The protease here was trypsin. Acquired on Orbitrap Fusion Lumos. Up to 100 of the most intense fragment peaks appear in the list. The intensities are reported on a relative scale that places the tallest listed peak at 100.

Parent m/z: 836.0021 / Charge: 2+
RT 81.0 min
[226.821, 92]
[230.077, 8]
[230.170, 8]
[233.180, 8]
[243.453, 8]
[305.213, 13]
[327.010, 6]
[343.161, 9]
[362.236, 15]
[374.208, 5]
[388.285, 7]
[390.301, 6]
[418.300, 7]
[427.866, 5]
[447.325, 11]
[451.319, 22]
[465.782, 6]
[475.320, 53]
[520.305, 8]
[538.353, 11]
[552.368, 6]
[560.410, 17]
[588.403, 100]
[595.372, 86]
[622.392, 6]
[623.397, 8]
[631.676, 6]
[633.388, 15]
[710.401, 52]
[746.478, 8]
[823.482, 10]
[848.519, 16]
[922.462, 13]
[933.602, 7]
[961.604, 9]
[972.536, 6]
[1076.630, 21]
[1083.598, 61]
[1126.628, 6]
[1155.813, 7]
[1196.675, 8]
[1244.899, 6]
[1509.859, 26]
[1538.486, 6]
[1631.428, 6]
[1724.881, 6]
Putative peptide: [TMTpro]-GLLPYLN[Deamidated]GSK[TMTpro] - confident
Mass error: -0.2 ppm
Explained intensity: 63%
Backbone bonds with an ion: 8 of 9
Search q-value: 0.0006
Protein match: Uncharacterized protein (Bd2072, Q6MLE0)
Position in protein: 98-107
Taxon: Bdellovibrio bacteriovorus
Precursor neutral mass: 1669.990 Da
Order not shown by the fragments: P4-Y5
Matched peaks: 305.21 (tag ion) | 362.24 (b1) | 374.21 (int LPY) | 447.33 (a2) | 451.32 (y1) | 475.32 (b2) | 538.35 (y2) | 560.41 (a3) | 588.40 (b3) | 595.37 (y3) | 710.40 (y4) | 823.48 (y5) | 848.52 (b5) | 933.60 (a6) | 961.60 (b6) | 1076.63 (b7) | 1083.60 (y7) | 1196.68 (y8)